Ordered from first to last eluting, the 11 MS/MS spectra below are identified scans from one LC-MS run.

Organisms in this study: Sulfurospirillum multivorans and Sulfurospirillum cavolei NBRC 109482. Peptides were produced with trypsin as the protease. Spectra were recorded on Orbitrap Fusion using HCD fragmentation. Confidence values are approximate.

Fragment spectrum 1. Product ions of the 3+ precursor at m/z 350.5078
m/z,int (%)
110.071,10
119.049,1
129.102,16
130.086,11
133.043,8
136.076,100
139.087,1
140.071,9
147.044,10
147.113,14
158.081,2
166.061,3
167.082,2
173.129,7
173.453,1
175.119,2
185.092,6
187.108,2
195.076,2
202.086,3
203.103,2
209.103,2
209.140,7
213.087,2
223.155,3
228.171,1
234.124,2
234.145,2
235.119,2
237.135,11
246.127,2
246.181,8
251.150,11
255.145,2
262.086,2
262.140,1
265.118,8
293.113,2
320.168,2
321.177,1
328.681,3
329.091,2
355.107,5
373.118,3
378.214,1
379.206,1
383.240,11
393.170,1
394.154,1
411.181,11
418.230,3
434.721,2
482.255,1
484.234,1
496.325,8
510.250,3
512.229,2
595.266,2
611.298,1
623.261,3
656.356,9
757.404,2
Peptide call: YETC(cam)LHVK
ID confidence: very high, 99%
Chemical formula: C46H72N12O14S; Monoisotopic mass: 1048.5012 Da; Residues whose order the peaks leave open: Y1-E2
Peak identities: {"immonium H": 110.071, "y1-H2O": 129.102, "y1-NH3": 130.086, "immonium C(cam)": 133.043, "immonium Y": 136.076, "y1": 147.113, "internal HV-CO": 209.140, "internal LH-CO": 223.155, "y2-H2O": 228.171, "internal HV": 237.135, "y2": 246.181, "internal LH": 251.150, "internal TC(cam)": 262.086, "a2": 265.118, "b2": 293.113, "y5-NH3 2+": 320.168, "y5 2+": 328.681, "y6 2+": 379.206, "y3": 383.240, "internal C(cam)LH": 411.181, "y7-H2O 2+": 434.721, "y4": 496.325, "internal C(cam)LHV": 510.250, "internal TC(cam)LH": 512.229, "y5": 656.356, "y6": 757.404}

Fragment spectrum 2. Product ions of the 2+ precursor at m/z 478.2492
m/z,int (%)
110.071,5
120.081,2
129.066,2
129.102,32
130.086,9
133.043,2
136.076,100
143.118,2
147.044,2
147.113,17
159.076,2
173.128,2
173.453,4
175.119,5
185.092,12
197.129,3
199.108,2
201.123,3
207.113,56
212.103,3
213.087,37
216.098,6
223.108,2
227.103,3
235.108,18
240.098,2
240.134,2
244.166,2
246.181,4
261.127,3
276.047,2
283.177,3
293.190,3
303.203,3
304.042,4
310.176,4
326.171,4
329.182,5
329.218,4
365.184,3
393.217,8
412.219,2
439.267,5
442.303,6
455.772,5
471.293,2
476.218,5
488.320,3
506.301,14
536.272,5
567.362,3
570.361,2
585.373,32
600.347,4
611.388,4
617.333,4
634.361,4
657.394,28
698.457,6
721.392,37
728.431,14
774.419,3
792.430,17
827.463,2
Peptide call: YASQLM(ox)VK
ID confidence: very high, 99%
Chemical formula: C42H70N10O13S; Monoisotopic mass: 954.4845 Da; Residues whose order the peaks leave open: none
Peak identities: {"y1-H2O": 129.102, "y1-NH3": 130.086, "immonium Y": 136.076, "y1": 147.113, "internal AS": 159.076, "a2": 207.113, "internal SQ": 216.098, "b2": 235.108, "y2": 246.181, "internal LM(ox)": 261.127, "internal SQL": 329.182, "y3-CH4SO": 329.218, "y3": 393.217, "y4-CH4SO": 442.303, "internal SQLM(ox)": 476.218, "y4": 506.301, "y5-CH4SO": 570.361, "y5-NH3": 617.333, "y5": 634.361, "y6-CH4SO": 657.394, "y6": 721.392, "y7-CH4SO": 728.431, "y7-H2O": 774.419, "y7": 792.430}

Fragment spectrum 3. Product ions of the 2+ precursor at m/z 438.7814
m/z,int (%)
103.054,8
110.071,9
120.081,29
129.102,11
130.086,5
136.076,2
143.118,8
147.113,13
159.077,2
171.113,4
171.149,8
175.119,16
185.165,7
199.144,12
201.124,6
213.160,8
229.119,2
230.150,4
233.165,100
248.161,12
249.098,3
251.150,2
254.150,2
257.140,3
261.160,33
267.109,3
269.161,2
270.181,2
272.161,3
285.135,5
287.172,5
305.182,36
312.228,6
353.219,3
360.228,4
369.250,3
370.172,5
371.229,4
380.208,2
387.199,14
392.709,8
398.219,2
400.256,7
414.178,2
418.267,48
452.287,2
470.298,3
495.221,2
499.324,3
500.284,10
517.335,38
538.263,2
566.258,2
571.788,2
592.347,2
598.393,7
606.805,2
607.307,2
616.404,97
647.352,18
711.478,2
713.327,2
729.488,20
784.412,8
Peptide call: FLVVLGTK
ID confidence: very high, 99%
Chemical formula: C43H73N9O10; Monoisotopic mass: 875.5480 Da; Residues whose order the peaks leave open: none
Peak identities: {"immonium F": 120.081, "y1-H2O": 129.102, "y1-NH3": 130.086, "internal LG-CO": 143.118, "y1": 147.113, "internal GT": 159.077, "internal LG": 171.113, "internal VV-CO": 171.149, "internal LV-CO": 185.165, "internal VV": 199.144, "y4-NH3 2+": 201.124, "internal LV": 213.160, "y2-H2O": 230.150, "a2": 233.165, "y2": 248.161, "internal LGT-H2O": 254.150, "b2": 261.160, "internal VLG": 270.181, "internal LGT": 272.161, "y3-H2O": 287.172, "y3": 305.182, "internal LVV": 312.228, "b3": 360.228, "internal VVLG": 369.250, "internal VLGT": 371.229, "y4-H2O": 400.256, "y4": 418.267, "y5-H2O": 499.324, "y5": 517.335, "y6-H2O": 598.393, "y6": 616.404, "y7-H2O": 711.478, "y7": 729.488}

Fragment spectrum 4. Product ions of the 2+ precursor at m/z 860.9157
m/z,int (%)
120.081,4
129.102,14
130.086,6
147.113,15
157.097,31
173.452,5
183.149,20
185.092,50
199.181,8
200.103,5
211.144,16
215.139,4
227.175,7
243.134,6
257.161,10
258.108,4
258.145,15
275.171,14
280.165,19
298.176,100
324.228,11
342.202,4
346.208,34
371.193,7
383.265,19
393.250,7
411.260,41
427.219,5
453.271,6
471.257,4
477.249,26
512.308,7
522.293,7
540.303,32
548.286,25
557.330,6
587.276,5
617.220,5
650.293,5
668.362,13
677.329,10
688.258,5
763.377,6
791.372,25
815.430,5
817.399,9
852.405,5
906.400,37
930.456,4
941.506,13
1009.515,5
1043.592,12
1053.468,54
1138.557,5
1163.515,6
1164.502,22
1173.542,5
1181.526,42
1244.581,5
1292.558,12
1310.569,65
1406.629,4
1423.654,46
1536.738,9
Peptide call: SPILEQFDNEAMAQK
ID confidence: very high, 99%
Chemical formula: C74H117N19O26S; Monoisotopic mass: 1719.8138 Da; Residues whose order the peaks leave open: none
Peak identities: {"immonium F": 120.081, "y1-H2O": 129.102, "y1-NH3": 130.086, "y1": 147.113, "a2": 157.097, "internal PI-CO": 183.149, "b2": 185.092, "internal IL-CO": 199.181, "internal AQ": 200.103, "internal PI": 211.144, "internal LE-CO": 215.139, "internal IL": 227.175, "internal LE": 243.134, "y2-H2O": 257.161, "internal EQ": 258.108, "y2-NH3": 258.145, "y2": 275.171, "b3-H2O": 280.165, "b3": 298.176, "internal PIL": 324.228, "y3": 346.208, "internal LEQ": 371.193, "a4": 383.265, "b4-H2O": 393.250, "b4": 411.260, "internal PILE": 453.271, "y4": 477.249, "a5": 512.308, "b5-H2O": 522.293, "b5": 540.303, "y5": 548.286, "b6": 668.362, "y6": 677.329, "y7": 791.372, "b7": 815.430, "y14 2+": 817.399, "precursor-NH3 2+": 852.405, "y8": 906.400, "b8": 930.456, "y9": 1053.468, "y10-H2O": 1163.515, "y10-NH3": 1164.502, "b10": 1173.542, "y10": 1181.526, "b11": 1244.581, "y11-H2O": 1292.558, "y11": 1310.569, "y12-NH3": 1406.629, "y12": 1423.654, "y13": 1536.738}
Likely interfering peptide: VINEQEFVIMNETR (2+), giving y5 650.293, y6 763.377, y8 1009.515, y9 1138.557

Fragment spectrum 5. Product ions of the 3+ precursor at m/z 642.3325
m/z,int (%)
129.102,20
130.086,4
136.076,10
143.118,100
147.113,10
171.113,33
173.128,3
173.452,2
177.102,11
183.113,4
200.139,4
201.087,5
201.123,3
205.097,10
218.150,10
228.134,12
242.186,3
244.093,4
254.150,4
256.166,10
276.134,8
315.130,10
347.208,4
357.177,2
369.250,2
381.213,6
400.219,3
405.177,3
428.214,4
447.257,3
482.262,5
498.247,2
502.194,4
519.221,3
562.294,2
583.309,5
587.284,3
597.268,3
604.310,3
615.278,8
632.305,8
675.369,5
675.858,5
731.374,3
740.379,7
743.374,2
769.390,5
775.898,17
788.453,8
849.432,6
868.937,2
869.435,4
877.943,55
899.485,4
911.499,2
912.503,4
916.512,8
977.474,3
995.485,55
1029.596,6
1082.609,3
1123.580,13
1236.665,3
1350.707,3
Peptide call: AVGFAENLKPEWTTYAK
ID confidence: very high, 99%
Chemical formula: C90H133N21O26; Monoisotopic mass: 1923.9731 Da; Residues whose order the peaks leave open: A1-V2, P10-E11
Peak identities: {"y1-H2O": 129.102, "y1-NH3": 130.086, "immonium Y": 136.076, "a2": 143.118, "y1": 147.113, "b2": 171.113, "internal GF-CO": 177.102, "a3": 200.139, "internal AE": 201.087, "y2-NH3": 201.123, "internal GF": 205.097, "y2": 218.150, "b3": 228.134, "internal LK": 242.186, "internal EN": 244.093, "internal GFA": 276.134, "internal AEN": 315.130, "internal ENL": 357.177, "y3": 381.213, "internal GFAE": 405.177, "internal AENL": 428.214, "y4": 482.262, "y8 2+": 498.247, "y9 2+": 562.294, "y5": 583.309, "internal PEWTT": 615.278, "y11 2+": 675.858, "y12-H2O 2+": 731.374, "y12 2+": 740.379, "y6": 769.390, "y13 2+": 775.898, "y14 2+": 849.432, "y15-H2O 2+": 868.937, "y15-NH3 2+": 869.435, "y15 2+": 877.943, "b9-H2O": 912.503, "y8-H2O": 977.474, "y8": 995.485, "y9": 1123.580, "y10": 1236.665, "y11": 1350.707}

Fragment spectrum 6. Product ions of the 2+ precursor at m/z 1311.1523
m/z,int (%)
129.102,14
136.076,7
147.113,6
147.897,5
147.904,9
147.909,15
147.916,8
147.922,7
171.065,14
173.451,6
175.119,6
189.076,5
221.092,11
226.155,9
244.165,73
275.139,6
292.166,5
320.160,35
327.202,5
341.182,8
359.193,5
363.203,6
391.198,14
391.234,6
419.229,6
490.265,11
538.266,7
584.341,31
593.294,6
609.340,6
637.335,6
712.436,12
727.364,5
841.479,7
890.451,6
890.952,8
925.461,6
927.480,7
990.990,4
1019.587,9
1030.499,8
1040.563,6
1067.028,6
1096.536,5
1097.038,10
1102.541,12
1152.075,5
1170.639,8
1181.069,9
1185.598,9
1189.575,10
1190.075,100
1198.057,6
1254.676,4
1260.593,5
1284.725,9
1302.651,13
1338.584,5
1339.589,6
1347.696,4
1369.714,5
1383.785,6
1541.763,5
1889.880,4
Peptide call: YGVVAFDEEDNVLSLEEKPKDPK
ID confidence: very high, 99%
Chemical formula: C117H181N27O41; Monoisotopic mass: 2620.2908 Da; Residues whose order the peaks leave open: Y1-G2, D7-V12, S14-E16, P19-K20
Peak identities: {"y1-H2O": 129.102, "immonium Y": 136.076, "y1": 147.113, "b2": 221.092, "y2-H2O": 226.155, "y2": 244.165, "a3": 292.166, "b3": 320.160, "internal NVL": 327.202, "y3-H2O": 341.182, "y3": 359.193, "a4": 391.234, "b4": 419.229, "b5": 490.265, "y5": 584.341, "a6": 609.340, "b6": 637.335, "y6": 712.436, "y7": 841.479, "y10": 1170.639, "b21-NH3 2+": 1181.069, "b21 2+": 1189.575, "precursor-NH3 2+": 1302.651, "b12": 1338.584, "b12 13C": 1339.589}

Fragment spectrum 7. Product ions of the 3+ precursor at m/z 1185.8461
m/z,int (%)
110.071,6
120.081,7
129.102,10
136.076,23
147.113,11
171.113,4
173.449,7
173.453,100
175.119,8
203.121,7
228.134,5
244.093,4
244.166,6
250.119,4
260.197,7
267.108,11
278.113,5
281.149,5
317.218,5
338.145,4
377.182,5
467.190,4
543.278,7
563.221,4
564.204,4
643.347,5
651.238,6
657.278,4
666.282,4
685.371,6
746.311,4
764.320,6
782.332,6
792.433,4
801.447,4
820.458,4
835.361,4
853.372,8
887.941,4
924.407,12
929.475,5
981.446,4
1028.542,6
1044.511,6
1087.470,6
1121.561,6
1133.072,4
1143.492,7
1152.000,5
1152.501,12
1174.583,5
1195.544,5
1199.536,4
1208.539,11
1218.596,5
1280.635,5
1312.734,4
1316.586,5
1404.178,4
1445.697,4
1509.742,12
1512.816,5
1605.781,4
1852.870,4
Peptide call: EHAEDSIAAYNEIAEAMRDGEISEDEGNNNYV
ID confidence: high, 90%
Chemical formula: C146H219N41O61S; Monoisotopic mass: 3554.5016 Da; Residues whose order the peaks leave open: E1-H2, D5-I7, N11-E21, S23-E24, D25-N30, Y31-V32
Peak identities: {"immonium H": 110.071, "immonium Y": 136.076, "b2": 267.108, "y2": 281.149, "b3": 338.145, "y3-H2O": 377.182, "b4": 467.190, "b5-H2O": 564.204, "b6-H2O": 651.238, "b7-H2O": 764.320, "b7": 782.332, "b8-H2O": 835.361, "b8": 853.372, "b9": 924.407, "b10": 1087.470, "b21-NH3 2+": 1143.492, "b21 2+": 1152.000, "b21 2+ 13C": 1152.501, "b22-H2O 2+": 1199.536, "b22 2+": 1208.539, "b24 2+": 1316.586}

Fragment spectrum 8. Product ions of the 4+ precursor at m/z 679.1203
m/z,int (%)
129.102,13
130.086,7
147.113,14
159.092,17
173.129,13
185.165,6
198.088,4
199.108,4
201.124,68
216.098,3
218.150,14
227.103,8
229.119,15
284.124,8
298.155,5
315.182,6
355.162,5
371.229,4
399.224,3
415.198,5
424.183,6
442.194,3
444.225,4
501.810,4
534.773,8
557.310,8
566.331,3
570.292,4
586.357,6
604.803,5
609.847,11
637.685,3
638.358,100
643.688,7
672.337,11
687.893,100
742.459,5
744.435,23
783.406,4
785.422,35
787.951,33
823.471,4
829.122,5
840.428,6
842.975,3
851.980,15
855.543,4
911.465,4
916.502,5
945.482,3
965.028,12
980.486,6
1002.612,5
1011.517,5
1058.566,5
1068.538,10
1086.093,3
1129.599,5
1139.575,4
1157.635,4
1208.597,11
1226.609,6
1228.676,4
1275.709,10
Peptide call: DIWKELPEGASLVGSEFIRPSALAK
ID confidence: very high, 99%
Chemical formula: C124H197N31O37; Monoisotopic mass: 2712.4487 Da; Residues whose order the peaks leave open: D1-I2, P20-L23
Peak identities: {"y1-H2O": 129.102, "y1-NH3": 130.086, "y1": 147.113, "immonium W": 159.092, "internal GAS-H2O": 198.088, "internal PE-CO": 199.108, "a2": 201.124, "internal GAS": 216.098, "y2": 218.150, "internal PE": 227.103, "b2": 229.119, "internal PEG": 284.124, "internal WK": 315.182, "internal PEGA": 355.162, "internal KEL": 371.229, "b3": 415.198, "internal PEGAS": 442.194, "internal WKE": 444.225, "y9 2+": 501.810, "b9 2+": 534.773, "internal IWKE": 557.310, "y10 2+": 566.331, "b10 2+": 570.292, "y6": 586.357, "b11-H2O 2+": 604.803, "y11 2+": 609.847, "y12 2+": 638.358, "y19 3+": 643.688, "b5": 672.337, "y13 2+": 687.893, "y7": 742.459, "y14 2+": 744.435, "b6": 785.422, "y15 2+": 787.951, "y16 2+": 823.471, "y23 3+": 829.122, "y17-H2O 2+": 842.975, "y17 2+": 851.980, "y8": 855.543, "y18 2+": 916.502, "y19 2+": 965.028, "y9": 1002.612, "b8": 1011.517, "b9": 1068.538, "y21 2+": 1086.093, "b10": 1139.575, "b11-H2O": 1208.597, "b11": 1226.609, "y12": 1275.709}

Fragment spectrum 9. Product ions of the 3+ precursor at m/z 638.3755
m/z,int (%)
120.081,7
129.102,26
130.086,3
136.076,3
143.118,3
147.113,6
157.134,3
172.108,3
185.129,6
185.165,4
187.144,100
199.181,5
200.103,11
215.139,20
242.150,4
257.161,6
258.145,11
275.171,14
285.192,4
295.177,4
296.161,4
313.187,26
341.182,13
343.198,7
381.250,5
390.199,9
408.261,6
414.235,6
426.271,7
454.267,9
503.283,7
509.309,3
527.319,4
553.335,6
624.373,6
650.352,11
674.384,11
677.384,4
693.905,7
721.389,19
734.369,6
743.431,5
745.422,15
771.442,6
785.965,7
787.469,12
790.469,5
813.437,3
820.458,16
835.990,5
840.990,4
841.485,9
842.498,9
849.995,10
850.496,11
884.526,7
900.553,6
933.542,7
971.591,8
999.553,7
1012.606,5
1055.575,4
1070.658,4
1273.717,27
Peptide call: TIQALIPDKIVAFIDQK
ID confidence: very high, 99%
Chemical formula: C89H149N21O25; Monoisotopic mass: 1912.1033 Da; Residues whose order the peaks leave open: T1-I2, P7-K9
Peak identities: {"immonium F": 120.081, "y1-H2O": 129.102, "y1-NH3": 130.086, "y1": 147.113, "internal AL-CO": 157.134, "internal QA-CO": 172.108, "internal AL": 185.129, "a2": 187.144, "internal QA": 200.103, "b2": 215.139, "internal IQ": 242.150, "y2-H2O": 257.161, "y2-NH3": 258.145, "y2": 275.171, "internal IQA": 313.187, "internal PDK": 341.182, "b3": 343.198, "y3": 390.199, "b4": 414.235, "internal IQAL": 426.271, "internal IPDK": 454.267, "y4": 503.283, "b5-H2O": 509.309, "b5": 527.319, "internal PDKIV": 553.335, "internal PDKIVA": 624.373, "y5": 650.352, "y12 2+": 693.905, "y6": 721.389, "y14 2+": 785.965, "y7": 820.458, "y15-H2O 2+": 840.990, "y15-NH3 2+": 841.485, "y15 2+": 849.995, "y15 2+ 13C": 850.496, "y8": 933.542, "y11": 1273.717}

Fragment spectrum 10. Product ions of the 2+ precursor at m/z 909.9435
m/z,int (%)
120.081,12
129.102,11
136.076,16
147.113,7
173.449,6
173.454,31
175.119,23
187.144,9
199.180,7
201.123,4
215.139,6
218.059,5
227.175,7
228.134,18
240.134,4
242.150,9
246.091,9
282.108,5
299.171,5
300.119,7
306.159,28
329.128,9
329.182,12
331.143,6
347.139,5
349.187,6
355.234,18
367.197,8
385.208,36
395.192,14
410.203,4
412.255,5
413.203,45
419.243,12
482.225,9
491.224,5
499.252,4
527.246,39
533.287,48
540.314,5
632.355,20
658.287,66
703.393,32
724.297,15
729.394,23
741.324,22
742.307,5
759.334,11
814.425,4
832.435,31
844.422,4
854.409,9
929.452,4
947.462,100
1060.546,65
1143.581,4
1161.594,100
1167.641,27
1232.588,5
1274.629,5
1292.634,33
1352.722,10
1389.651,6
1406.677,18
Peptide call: (pyro)-QSTLNMTIDEAVNIMR
ID confidence: very high, 99%
Chemical formula: C75H127N21O27S2; Monoisotopic mass: 1817.8652 Da; Residues whose order the peaks leave open: Q1-T3
Peak identities: {"y1": 175.119, "internal TL-CO": 187.144, "internal TL": 215.139, "internal LN": 228.134, "internal NM": 246.091, "b3-H2O": 282.108, "b3": 300.119, "y2": 306.159, "internal NMT-H2O": 329.128, "internal TLN": 329.182, "internal NMT": 347.139, "a4": 385.208, "b4-H2O": 395.192, "b4": 413.203, "y3": 419.243, "a5": 499.252, "b5": 527.246, "y4": 533.287, "y5": 632.355, "b6": 658.287, "y6": 703.393, "b7-H2O": 741.324, "b7-NH3": 742.307, "b7": 759.334, "y7-H2O": 814.425, "y7": 832.435, "y8-H2O": 929.452, "y8": 947.462, "y9": 1060.546, "y10-H2O": 1143.581, "y10": 1161.594, "y11-H2O": 1274.629, "y11": 1292.634, "y12-NH3": 1389.651, "y12": 1406.677}

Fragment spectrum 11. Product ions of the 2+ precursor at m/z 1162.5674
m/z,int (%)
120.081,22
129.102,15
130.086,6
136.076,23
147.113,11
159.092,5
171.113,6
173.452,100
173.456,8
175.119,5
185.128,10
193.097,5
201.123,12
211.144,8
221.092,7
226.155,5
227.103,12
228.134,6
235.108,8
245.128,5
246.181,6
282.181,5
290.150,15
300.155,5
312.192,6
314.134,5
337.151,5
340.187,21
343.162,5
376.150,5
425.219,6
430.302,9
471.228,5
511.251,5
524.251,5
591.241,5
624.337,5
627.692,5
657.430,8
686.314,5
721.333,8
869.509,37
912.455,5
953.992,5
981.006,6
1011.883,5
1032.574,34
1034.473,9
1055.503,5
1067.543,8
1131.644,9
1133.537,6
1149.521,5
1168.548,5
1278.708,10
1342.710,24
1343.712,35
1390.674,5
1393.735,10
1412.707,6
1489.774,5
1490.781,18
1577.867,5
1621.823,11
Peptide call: GYGSPEIMFPSEVLIDELAEK
ID confidence: high, 90%
Chemical formula: C105H162N22O35S; Monoisotopic mass: 2323.1294 Da; Residues whose order the peaks leave open: G1-Y2, G3-E6, I7-M8, P10-E20
Peak identities: {"immonium F": 120.081, "y1-H2O": 129.102, "y1-NH3": 130.086, "immonium Y": 136.076, "y1": 147.113, "a2": 193.097, "b2": 221.092, "b6": 591.241, "b7-H2O": 686.314, "y12": 1342.710, "y12 13C": 1343.712, "y13": 1489.774}